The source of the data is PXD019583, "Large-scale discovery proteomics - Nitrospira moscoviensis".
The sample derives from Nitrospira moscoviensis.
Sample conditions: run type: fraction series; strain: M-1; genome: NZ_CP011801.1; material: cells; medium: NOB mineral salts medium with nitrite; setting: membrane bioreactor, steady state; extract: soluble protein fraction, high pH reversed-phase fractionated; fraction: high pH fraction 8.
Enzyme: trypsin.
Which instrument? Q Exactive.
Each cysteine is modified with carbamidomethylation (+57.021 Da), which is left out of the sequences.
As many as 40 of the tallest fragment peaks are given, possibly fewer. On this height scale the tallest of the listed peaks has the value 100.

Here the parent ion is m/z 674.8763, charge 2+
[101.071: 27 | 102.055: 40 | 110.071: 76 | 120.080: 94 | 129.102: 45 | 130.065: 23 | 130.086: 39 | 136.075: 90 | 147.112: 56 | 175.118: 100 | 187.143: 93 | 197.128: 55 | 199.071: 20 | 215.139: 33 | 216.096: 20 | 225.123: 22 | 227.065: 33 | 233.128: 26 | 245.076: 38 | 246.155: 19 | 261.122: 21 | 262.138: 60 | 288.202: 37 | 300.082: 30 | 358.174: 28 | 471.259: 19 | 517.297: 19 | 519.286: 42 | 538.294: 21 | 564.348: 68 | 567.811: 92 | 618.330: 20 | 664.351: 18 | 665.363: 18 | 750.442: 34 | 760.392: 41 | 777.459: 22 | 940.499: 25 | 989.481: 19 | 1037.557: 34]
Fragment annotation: immonium F (120.080), y(1)-H2O+ (129.102), y(1)-NH3+ (130.086), immonium Y (136.075), y(1)+ (147.112), a(2)+ (187.143), b(2)-H2O+ (197.128), b(2)+ (215.139), internal PY-CO (233.128), internal PY (261.122), y(2)+ (262.138), internal PPY (358.174), internal LPPY (471.259), y(5)+ (517.297), y(9)++ (519.286), y(10)++ (567.811), internal PPYLF (618.330), y(9)+ (1037.557)
Likeliest peptide: TLPPYLFAAIDK
Confidence in the match: 0.99
Chemical formula: C66H101N13O17
Calculated mass: 1347.7438 Da
Precursor error: -4.3 ppm
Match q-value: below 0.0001
Source protein: Aminotransferase (dapL, A0A0K2G7A0)
Protein positions: 14-25
Organism: Nitrospira moscoviensis